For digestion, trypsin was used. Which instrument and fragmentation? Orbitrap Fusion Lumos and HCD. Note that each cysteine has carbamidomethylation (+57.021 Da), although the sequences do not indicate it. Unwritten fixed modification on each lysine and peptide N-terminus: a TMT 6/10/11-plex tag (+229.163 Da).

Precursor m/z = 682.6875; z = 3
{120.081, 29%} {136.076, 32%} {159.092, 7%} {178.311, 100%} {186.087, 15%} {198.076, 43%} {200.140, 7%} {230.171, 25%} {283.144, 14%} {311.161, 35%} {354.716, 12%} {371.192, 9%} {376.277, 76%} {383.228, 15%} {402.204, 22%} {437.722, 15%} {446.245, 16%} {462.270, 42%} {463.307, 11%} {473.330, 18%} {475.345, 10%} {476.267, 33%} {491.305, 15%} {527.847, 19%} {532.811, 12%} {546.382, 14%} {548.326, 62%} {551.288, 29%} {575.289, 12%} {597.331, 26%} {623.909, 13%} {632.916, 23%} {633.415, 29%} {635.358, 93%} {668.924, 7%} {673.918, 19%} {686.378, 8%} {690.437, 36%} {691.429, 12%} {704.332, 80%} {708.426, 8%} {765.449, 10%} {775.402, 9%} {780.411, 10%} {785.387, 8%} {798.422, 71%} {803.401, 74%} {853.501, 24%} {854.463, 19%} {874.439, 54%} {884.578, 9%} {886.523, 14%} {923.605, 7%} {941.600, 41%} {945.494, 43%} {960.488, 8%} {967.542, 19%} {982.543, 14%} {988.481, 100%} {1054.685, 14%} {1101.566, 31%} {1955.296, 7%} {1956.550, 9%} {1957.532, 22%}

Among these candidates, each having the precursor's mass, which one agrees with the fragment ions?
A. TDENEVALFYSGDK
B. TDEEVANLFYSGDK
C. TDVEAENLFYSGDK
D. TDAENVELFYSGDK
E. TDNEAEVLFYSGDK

Best fit: B

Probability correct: 99%
Fragment annotation:
m/z 120.081: imm(F)
m/z 136.076: imm(Y)
m/z 186.087: int AN
m/z 230.171: intact tag
m/z 376.277: y1
m/z 446.245: b2
m/z 491.305: y2
m/z 548.326: y3
m/z 575.289: b3
m/z 635.358: y4
m/z 704.332: b4
m/z 775.402: a5
m/z 780.411: y5-H2O
m/z 785.387: b5-H2O
m/z 798.422: y5
m/z 803.401: b5
m/z 874.439: b6
m/z 945.494: y6
m/z 960.488: a7
m/z 988.481: b7
m/z 1101.566: b8